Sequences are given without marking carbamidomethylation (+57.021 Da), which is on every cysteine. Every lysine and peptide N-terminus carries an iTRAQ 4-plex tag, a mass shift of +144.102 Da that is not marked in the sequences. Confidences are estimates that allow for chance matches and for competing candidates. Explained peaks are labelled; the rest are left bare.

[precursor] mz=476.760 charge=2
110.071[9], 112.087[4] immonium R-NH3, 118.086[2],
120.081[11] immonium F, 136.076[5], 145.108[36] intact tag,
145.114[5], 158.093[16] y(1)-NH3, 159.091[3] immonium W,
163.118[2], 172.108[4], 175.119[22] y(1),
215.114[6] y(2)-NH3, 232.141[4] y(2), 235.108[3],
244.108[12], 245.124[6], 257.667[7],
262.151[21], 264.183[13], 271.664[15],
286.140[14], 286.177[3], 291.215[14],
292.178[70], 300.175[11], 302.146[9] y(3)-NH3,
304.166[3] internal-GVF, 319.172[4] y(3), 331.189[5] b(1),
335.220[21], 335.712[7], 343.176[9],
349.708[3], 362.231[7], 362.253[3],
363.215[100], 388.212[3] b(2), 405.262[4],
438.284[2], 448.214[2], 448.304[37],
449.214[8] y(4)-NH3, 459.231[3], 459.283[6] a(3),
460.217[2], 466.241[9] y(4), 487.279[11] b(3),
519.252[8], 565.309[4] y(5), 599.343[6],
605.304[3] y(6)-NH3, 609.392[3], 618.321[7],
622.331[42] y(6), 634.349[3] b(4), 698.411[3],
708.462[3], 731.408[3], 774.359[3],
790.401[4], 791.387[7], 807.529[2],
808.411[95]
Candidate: WGVFSGR (prob. 0.99)
Mods: only the fixed ones
Formula: C42[13C]3H65N12[15N]O10
Calculated mass: 951.5048 Da
Measured neutral mass: 951.505 Da
Residues whose order the peaks leave open: none

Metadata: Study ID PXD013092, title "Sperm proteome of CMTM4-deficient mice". The specimen is from Mus musculus. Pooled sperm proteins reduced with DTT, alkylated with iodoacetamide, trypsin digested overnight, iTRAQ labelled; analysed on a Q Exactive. Sample details: material: sperm; itraq mix: Cmtm4 knockout and wild type. Proteins were proteolysed with trypsin. Source instrument: Q Exactive.